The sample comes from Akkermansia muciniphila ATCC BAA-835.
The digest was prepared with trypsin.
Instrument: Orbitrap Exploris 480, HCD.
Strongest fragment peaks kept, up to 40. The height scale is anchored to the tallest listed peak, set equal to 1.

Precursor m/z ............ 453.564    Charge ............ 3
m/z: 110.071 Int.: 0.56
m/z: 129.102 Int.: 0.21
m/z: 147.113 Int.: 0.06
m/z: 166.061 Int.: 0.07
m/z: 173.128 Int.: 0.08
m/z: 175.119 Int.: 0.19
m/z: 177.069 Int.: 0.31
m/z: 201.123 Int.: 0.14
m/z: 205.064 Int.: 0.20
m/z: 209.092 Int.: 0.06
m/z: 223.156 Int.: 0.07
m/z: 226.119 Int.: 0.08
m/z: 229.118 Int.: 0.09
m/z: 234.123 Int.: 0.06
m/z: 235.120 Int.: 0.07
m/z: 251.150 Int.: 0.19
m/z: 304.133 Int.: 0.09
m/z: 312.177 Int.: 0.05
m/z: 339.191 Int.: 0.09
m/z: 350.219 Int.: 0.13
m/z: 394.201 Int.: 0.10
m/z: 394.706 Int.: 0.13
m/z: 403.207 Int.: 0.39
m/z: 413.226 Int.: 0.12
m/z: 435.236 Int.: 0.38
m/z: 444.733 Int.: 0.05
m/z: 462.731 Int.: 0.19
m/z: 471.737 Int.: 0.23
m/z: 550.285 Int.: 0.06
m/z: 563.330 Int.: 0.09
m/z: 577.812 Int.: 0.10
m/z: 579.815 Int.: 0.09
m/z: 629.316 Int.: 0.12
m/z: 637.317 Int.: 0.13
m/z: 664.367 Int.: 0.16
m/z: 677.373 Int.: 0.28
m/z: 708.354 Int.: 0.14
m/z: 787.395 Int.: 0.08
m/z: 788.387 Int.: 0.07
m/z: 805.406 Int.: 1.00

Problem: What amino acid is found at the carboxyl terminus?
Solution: It is arginine (R).

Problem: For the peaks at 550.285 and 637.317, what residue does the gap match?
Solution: The gap comes to 87.032. The residue that fits is serine (S), residue mass 87.032.

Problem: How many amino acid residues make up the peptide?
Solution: Its length is 12 residues.

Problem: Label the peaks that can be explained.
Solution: 175.119 [y1 +R], 312.177 [y2 +H], 413.226 [y3 +T], 550.285 [y4 +H], 637.317 [y5 +S], 708.354 [y6 +A], 805.406 [y7 +P], 403.207 [y7 2+], 471.737 [y8 2+ +H], 577.812 [y10 2+ +VL], 629.316 [y11 2+ +C], 205.064 [b2 +TC], 304.133 [b3 +V], 787.395 [y7-H2O], 788.387 [y7-NH3], 394.201 [y7-H2O 2+], 462.731 [y8-H2O 2+], 177.069 [a2], 223.156 [int(LH-CO)], 235.120 [int(HP)], 251.150 [int(LH)], 350.219 [int(VLH)], 110.071 [immonium H]

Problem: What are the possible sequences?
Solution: TCVLHPASHTHR
Est. probability: 0.99
Next best: none close

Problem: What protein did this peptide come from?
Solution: O-acetylhomoserine/O-acetylserine sulfhydrylase (Amuc_0790, B2UQ89), residues 381 to 392.

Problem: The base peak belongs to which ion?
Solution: Ion y7 is the peak at m/z 805.406: the last 7 residues (PASHTHR), charge 1+.